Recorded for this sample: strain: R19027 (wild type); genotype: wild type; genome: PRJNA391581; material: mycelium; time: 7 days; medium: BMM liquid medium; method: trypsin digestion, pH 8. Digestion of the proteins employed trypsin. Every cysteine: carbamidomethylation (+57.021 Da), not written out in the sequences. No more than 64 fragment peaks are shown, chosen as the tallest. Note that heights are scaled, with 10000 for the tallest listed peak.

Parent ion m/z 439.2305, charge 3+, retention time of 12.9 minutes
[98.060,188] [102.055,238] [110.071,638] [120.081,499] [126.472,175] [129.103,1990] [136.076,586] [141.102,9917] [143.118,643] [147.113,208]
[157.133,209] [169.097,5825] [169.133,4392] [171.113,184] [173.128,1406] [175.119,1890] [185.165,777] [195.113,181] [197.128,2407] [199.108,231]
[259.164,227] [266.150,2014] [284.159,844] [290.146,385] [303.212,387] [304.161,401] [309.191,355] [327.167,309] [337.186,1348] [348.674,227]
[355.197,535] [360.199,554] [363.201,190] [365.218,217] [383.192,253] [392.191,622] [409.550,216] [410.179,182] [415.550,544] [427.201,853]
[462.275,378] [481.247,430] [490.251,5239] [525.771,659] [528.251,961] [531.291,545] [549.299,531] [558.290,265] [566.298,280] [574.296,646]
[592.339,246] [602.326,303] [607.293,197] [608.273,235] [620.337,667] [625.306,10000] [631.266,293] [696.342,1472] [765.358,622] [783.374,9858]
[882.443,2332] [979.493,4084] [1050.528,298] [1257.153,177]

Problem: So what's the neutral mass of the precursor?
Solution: The calculation (m/z − 1.00728) × 3 returns 1314.670 Da.

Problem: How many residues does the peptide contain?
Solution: Length: 13 residues.

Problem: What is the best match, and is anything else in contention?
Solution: APPAPVSAPTHDR (0.99)

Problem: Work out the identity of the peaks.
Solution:
imm H 110.071
a2 141.102
b2 169.097
internal PV-28 169.133
internal PT-28 171.113
y1 175.119
internal PP 195.113
internal PV 197.128
internal PT 199.108
b3 266.150
internal PVS 284.159
y2 290.146
a4 309.191
b4 337.186
y6^2+ 348.674
internal APVS 355.197
internal PPAP 363.201
internal PAPV 365.218
y7^2+ 392.191
y3-17 410.179
y12^3+ 415.550
y3 427.201
y9-18^2+ 481.247
y9^2+ 490.251
y10^2+ 525.771
y4 528.251
internal PPAPVS 549.299
y11^2+ 574.296
b7-18 602.326
y5-18 607.293
y5-17 608.273
b7 620.337
y5 625.306
y6 696.342
y7-18 765.358
y7 783.374
y8 882.443
y9 979.493
y10 1050.528